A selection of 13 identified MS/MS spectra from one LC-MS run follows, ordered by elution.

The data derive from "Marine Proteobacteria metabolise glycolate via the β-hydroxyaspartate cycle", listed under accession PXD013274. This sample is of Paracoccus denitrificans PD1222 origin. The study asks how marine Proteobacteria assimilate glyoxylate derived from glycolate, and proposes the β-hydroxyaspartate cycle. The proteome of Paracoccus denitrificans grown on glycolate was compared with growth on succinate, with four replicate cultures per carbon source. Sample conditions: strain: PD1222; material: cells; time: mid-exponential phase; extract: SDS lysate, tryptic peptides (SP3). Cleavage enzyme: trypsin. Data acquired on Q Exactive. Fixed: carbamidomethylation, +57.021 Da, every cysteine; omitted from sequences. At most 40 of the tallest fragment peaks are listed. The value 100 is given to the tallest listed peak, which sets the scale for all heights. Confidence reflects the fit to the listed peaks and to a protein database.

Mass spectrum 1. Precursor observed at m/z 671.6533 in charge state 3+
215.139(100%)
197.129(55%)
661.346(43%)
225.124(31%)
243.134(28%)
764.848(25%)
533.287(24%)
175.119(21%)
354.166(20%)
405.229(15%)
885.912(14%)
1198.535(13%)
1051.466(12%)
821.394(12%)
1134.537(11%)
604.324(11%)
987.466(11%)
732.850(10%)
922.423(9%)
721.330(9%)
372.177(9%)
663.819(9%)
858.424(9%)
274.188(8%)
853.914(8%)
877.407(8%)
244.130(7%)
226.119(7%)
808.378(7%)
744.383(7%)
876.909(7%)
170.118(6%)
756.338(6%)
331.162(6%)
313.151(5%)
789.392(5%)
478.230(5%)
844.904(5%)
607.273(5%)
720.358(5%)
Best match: EIELSDKFENM[Oxidation]GAQMVR
Confidence: 99%
PTMs: oxidation on M11; Theoretical neutral mass: 2011.9343 Da
Peak identities:
175.119 → y1
215.139 → a2
225.124 → b2-H2O
243.134 → b2
244.130 → internal DK
274.188 → y2
313.151 → internal SDK-H2O
331.162 → internal SDK
354.166 → b3-H2O
372.177 → b3
405.229 → y3
478.230 → internal SDKF
533.287 → y4
604.324 → y5
661.346 → y6
663.819 → y11²⁺
721.330 → y12²⁺
732.850 → y13-CH4SO²⁺
744.383 → y7-CH4SO
756.338 → y13-NH3²⁺
764.848 → y13²⁺
789.392 → y14-CH4SO²⁺
808.378 → y7
821.394 → y14²⁺
853.914 → y15-CH4SO²⁺
858.424 → y8-CH4SO
876.909 → y15-H2O²⁺
877.407 → y15-NH3²⁺
885.912 → y15²⁺
922.423 → y8
987.466 → y9-CH4SO
1051.466 → y9
1134.537 → y10-CH4SO
1198.535 → y10

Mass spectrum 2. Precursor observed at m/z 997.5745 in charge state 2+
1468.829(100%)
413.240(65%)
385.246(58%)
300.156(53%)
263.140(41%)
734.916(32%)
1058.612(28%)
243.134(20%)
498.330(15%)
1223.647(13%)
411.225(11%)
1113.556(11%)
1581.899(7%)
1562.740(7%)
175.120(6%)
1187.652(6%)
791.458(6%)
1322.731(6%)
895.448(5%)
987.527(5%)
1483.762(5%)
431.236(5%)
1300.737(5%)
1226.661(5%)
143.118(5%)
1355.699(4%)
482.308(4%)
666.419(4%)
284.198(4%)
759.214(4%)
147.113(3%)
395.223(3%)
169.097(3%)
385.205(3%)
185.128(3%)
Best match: LEGIIPALEPSHALAHVVK
Confidence: 99%
PTMs: none; Theoretical neutral mass: 1993.1360 Da
Peak identities:
147.113 → y1
169.097 → internal PA
185.128 → internal AL
243.134 → b2
284.198 → internal GII
300.156 → b3
385.246 → a4
411.225 → internal PALE
413.240 → b4
482.308 → y4
734.916 → y14²⁺
791.458 → y15²⁺
1058.612 → y10
1187.652 → y11
1300.737 → y12
1468.829 → y14
1581.899 → y15

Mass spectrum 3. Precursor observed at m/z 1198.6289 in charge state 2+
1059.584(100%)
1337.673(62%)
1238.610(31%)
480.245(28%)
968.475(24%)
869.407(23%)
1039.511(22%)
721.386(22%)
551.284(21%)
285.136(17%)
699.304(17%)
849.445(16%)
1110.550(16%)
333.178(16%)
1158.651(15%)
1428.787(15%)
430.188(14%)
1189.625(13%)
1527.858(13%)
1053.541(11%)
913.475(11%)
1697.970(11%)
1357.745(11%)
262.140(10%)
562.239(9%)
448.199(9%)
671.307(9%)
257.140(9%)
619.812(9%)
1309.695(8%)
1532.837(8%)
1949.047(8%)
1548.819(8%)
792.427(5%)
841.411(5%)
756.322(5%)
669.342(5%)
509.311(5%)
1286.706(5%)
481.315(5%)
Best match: HFYGGHGIVAAQVPLGAGLAFADK
Confidence: 99%
PTMs: none; Theoretical neutral mass: 2395.2437 Da
Peak identities:
257.140 → a2
262.140 → y2
285.136 → b2
333.178 → y3
430.188 → b3-H2O
448.199 → b3
480.245 → y4
509.311 → internal PLGAGL
551.284 → y5
562.239 → b5
619.812 → b12²⁺
669.342 → b13²⁺
671.307 → a6
699.304 → b6
721.386 → y7
756.322 → b7
792.427 → y8
841.411 → a8
849.445 → y9
869.407 → b8
968.475 → b9
1039.511 → b10
1059.584 → y11
1110.550 → b11
1158.651 → y12
1189.625 → precursor-H2O²⁺
1238.610 → b12
1286.706 → y13
1337.673 → b13
1357.745 → y14
1428.787 → y15
1527.858 → y16
1697.970 → y18
1949.047 → y21

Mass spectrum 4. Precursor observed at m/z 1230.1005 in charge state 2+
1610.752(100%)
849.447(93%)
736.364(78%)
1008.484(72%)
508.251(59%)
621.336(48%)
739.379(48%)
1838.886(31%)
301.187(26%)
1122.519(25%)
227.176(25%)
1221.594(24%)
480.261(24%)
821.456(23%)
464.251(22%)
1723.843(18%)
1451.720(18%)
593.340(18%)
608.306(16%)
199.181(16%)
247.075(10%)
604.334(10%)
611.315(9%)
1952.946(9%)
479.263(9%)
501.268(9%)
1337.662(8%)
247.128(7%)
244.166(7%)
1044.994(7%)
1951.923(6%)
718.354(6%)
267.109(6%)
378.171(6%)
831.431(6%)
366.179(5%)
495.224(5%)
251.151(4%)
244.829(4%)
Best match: GAIEHLDLPYEVNPGDGAFYGPK
Confidence: 99%
PTMs: none; Theoretical neutral mass: 2458.1805 Da
Peak identities:
244.166 → y2
251.151 → internal HL
267.109 → internal EH
301.187 → y3
366.179 → internal HLD
464.251 → y4
479.263 → internal HLDL
495.224 → internal EHLD
508.251 → b5
593.340 → a6
611.315 → y5
621.336 → b6
718.354 → b7-H2O
736.364 → b7
739.379 → y7
821.456 → a8
831.431 → b8-H2O
849.447 → b8
1008.484 → y10
1044.994 → y19²⁺
1122.519 → y11
1221.594 → y12
1337.662 → b12
1451.720 → b13
1610.752 → y15
1723.843 → y16
1838.886 → y17
1951.923 → y18

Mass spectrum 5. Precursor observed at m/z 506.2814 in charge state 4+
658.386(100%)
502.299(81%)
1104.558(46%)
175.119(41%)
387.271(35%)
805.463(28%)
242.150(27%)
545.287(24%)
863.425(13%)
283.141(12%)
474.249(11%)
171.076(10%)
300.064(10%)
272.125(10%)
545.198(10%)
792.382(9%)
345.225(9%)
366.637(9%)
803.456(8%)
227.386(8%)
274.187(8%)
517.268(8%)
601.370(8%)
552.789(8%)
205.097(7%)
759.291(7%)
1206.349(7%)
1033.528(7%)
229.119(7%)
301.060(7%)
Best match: LQVEHPVTEAIFGVDLVR
Confidence: 99%
PTMs: none; Theoretical neutral mass: 2021.0946 Da
Peak identities:
175.119 → y1
205.097 → internal FG
229.119 → internal VE
242.150 → b2
272.125 → internal GVD
274.187 → y2
387.271 → y3
502.299 → y4
517.268 → b9²⁺
552.789 → b10²⁺
601.370 → y5
658.386 → y6
803.456 → b7
805.463 → y7
1033.528 → b9
1104.558 → b10

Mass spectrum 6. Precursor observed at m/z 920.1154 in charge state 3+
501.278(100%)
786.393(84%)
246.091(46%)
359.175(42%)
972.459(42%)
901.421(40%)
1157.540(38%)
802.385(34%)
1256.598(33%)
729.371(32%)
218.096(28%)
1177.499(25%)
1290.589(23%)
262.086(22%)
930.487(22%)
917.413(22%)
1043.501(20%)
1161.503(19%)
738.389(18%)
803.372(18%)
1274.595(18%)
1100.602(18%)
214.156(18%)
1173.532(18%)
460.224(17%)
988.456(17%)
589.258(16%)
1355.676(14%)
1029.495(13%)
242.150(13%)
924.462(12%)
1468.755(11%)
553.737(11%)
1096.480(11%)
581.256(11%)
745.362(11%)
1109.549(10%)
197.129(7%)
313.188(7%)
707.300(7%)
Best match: NMITGAAQM[Oxidation]DGAILVVNAADGPMPQTR
Confidence: 90%
Alternative assignments: NM[Oxidation]ITGAAQMDGAILVVNAADGPMPQTR (5%)
Too few site-determining ions to place the modification firmly.
PTMs: oxidation on M9; Theoretical neutral mass: 2757.3248 Da
Peak identities (first sequence):
218.096 → a2
242.150 → internal GAI
246.091 → b2
313.188 → internal VVN
359.175 → b3
460.224 → b4
501.278 → y4
729.371 → y6
786.393 → y7
901.421 → y8
972.459 → y9
1043.501 → y10
1157.540 → y11
1177.499 → b12
1256.598 → y12
1290.589 → b13
1355.676 → y13
1468.755 → y14

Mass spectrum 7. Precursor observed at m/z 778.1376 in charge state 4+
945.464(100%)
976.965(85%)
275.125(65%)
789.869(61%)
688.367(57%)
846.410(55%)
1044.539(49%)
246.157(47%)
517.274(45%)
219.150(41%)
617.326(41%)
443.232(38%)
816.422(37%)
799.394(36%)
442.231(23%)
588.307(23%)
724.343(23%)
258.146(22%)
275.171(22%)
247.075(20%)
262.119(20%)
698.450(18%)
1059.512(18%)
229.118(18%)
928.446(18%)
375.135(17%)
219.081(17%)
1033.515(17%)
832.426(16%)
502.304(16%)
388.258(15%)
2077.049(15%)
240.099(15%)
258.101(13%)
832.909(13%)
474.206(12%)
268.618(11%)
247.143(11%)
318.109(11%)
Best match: HHHEVATAQHELGMIFGGLVEQADNIQK
Confidence: 90%
PTMs: none; Theoretical neutral mass: 3108.5200 Da
Peak identities:
229.118 → internal EV
258.146 → y2-NH3
262.119 → internal FGG
275.125 → b2
275.171 → y2
388.258 → y3
502.304 → y4
617.326 → y5
688.367 → y6
724.343 → b13²⁺
789.869 → b14²⁺
799.394 → y7-NH3
816.422 → y7
846.410 → b15²⁺
928.446 → y8-NH3
945.464 → y8
976.965 → b18²⁺
1033.515 → b19²⁺
1044.539 → y9

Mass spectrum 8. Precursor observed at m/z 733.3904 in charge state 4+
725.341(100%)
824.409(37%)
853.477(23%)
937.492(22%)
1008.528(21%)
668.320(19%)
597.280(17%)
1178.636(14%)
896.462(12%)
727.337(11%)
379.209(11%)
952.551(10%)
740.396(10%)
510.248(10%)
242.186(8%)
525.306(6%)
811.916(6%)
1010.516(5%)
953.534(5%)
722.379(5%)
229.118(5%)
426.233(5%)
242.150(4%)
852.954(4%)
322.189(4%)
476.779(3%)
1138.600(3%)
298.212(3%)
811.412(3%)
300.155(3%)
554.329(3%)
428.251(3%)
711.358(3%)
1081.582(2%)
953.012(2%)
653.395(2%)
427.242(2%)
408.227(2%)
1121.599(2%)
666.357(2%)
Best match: GELKPGGTIVEGTAGNTGIGLALVGASMGFR
Confidence: 99%
PTMs: none; Theoretical neutral mass: 2929.5331 Da
Peak identities:
229.118 → internal VE
242.150 → internal GLA
242.186 → internal LK
298.212 → internal LAL
300.155 → b3
322.189 → y2
379.209 → y3
426.233 → internal PGGTI
427.242 → b9²⁺
428.251 → b4
476.779 → b10²⁺
510.248 → y4
525.306 → b5
597.280 → y5
666.357 → y14-NH3²⁺
668.320 → y6
722.379 → b8-H2O
725.341 → y7
740.396 → b8
811.412 → b18-H2O²⁺
811.916 → b18-NH3²⁺
824.409 → y8
853.477 → b9
896.462 → b20-H2O²⁺
937.492 → y9
952.551 → b10
953.012 → b21-H2O²⁺
1008.528 → y10
1081.582 → b11
1121.599 → y11
1138.600 → b12
1178.636 → y12

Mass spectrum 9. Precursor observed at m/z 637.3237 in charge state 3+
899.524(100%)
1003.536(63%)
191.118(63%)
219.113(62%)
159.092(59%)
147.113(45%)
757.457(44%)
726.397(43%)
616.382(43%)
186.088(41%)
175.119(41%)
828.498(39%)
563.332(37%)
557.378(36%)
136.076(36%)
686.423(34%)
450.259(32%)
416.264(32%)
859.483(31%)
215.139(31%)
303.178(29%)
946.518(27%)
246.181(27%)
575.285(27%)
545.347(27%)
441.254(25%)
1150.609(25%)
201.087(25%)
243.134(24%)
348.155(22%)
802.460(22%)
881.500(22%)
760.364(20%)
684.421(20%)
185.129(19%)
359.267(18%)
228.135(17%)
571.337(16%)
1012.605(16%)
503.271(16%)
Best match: FAEAGVGQFGSGWAWLVK
Confidence: 99%
PTMs: none; Theoretical neutral mass: 1908.9523 Da
Peak identities:
147.113 → y1
159.092 → imm. W
186.088 → internal GQ
191.118 → a2
201.087 → internal AE
219.113 → b2
228.135 → internal AGV
246.181 → y2
348.155 → b3
359.267 → y3
545.347 → y4
575.285 → b6
616.382 → y5
760.364 → b8
802.460 → y6
859.483 → y7
946.518 → y8
1003.536 → y9
1150.609 → y10
Likely interfering peptide: RPFAVLNTLAAAEGVLIR [z=3] - y1 175.119, y5 557.378, b5 571.337, b6 684.421, y6 686.423, y7 757.457, y8 828.498

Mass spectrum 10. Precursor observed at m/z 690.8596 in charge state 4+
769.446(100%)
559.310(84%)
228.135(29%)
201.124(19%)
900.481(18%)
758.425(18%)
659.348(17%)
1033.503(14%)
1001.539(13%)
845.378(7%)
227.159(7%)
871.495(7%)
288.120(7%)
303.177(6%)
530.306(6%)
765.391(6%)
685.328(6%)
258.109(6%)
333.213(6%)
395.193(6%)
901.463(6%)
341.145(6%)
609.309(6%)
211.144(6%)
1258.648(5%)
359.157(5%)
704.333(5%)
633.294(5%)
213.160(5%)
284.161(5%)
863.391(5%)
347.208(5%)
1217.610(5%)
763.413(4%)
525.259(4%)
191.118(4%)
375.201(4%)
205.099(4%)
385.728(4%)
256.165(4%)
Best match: GVAFGADSGTVALALATGEATMPIPESVK
Confidence: 90%
PTMs: none; Theoretical neutral mass: 2759.4051 Da
Peak identities:
201.124 → internal TV
205.099 → internal FG
211.144 → internal PI
228.135 → b3
256.165 → internal ALA
258.109 → internal GEA
288.120 → internal TGE
333.213 → y3
347.208 → a4
359.157 → internal ATGE
375.201 → b4
559.310 → y5
763.413 → y15-H2O²⁺
769.446 → y7
845.378 → b10-H2O
863.391 → b10
900.481 → y8
1001.539 → y9
1033.503 → b12
1217.610 → b14
1258.648 → y12

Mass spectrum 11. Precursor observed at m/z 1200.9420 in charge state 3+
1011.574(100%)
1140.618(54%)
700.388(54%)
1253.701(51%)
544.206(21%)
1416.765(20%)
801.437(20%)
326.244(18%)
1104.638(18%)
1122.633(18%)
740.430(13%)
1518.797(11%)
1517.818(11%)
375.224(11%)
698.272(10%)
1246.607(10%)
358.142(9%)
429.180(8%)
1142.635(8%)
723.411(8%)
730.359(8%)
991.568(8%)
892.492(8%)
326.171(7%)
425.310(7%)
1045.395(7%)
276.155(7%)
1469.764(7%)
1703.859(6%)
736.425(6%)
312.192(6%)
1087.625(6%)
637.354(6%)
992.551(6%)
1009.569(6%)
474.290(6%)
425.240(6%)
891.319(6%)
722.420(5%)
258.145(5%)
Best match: VILVNSNPATIMTDPEMADATYIEPITPEVVEK
Confidence: 99%
PTMs: none; Theoretical neutral mass: 3599.7991 Da
Peak identities:
258.145 → y2-H2O
276.155 → y2
312.192 → internal PIT
326.171 → internal PEV
326.244 → b3
358.142 → internal PEM
375.224 → y3
425.240 → internal PEVV
425.310 → b4
429.180 → internal PEMA
474.290 → y4
544.206 → internal PEMAD
637.354 → internal PITPEV
700.388 → y6
722.420 → b7-H2O
723.411 → b7-NH3
740.430 → b7
801.437 → y7
991.568 → b10-H2O
992.551 → b10-NH3
1009.569 → b10
1011.574 → y9
1104.638 → b11-H2O
1140.618 → y10
1253.701 → b12
1416.765 → y12
1469.764 → b14
1517.818 → y13
1703.859 → y15

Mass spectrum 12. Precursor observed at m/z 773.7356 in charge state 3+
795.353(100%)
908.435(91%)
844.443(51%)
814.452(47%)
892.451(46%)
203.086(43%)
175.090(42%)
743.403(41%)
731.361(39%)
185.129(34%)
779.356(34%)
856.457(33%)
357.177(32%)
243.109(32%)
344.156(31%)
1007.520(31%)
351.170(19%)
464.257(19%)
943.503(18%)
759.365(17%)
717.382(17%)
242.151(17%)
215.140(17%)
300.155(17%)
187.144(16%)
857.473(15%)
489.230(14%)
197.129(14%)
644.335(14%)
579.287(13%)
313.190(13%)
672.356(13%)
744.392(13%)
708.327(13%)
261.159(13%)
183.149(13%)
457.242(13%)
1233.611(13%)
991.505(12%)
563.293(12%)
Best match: AMLQDIAILTGGQVISEDLGM[Oxidation]K
Confidence: 90%
PTMs: oxidation on M21; Theoretical neutral mass: 2318.1862 Da
Peak identities:
175.090 → a2
203.086 → b2
243.109 → internal GGQ
300.155 → internal DIA
344.156 → internal TGGQ
351.170 → y3
357.177 → internal LQD
464.257 → y4
579.287 → y5
708.327 → y6
731.361 → y7-CH4SO
795.353 → y7
844.443 → y8-CH4SO
856.457 → b8
908.435 → y8
1007.520 → y9

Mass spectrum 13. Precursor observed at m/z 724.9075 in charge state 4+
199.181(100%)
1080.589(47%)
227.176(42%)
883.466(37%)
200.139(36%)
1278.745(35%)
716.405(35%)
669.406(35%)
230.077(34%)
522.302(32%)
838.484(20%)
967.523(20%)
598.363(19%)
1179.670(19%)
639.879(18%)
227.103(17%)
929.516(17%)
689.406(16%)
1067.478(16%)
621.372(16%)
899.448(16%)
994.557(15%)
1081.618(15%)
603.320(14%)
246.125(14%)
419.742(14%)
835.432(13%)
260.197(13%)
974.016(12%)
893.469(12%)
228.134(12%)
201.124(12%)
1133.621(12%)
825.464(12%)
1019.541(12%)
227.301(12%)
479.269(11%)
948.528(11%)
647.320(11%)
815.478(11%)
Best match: LLEVLHSLVDQGNTVVVIEHNLDVIK
Confidence: 90%
PTMs: none; Theoretical neutral mass: 2895.6070 Da
Peak identities:
199.181 → a2
200.139 → internal NL-CO
201.124 → internal SL
227.176 → b2
228.134 → internal NL
260.197 → y2
419.742 → y7²⁺
639.879 → y11²⁺
689.406 → y12²⁺
825.464 → y15²⁺
838.484 → y7
967.523 → y8
1080.589 → y9
1179.670 → y10
1278.745 → y11
Likely interfering peptide: DGGFPPFNM[Oxidation]DPVDFVALYR [z=3] - b3 230.077, y4 522.302, y5 621.372, y7 883.466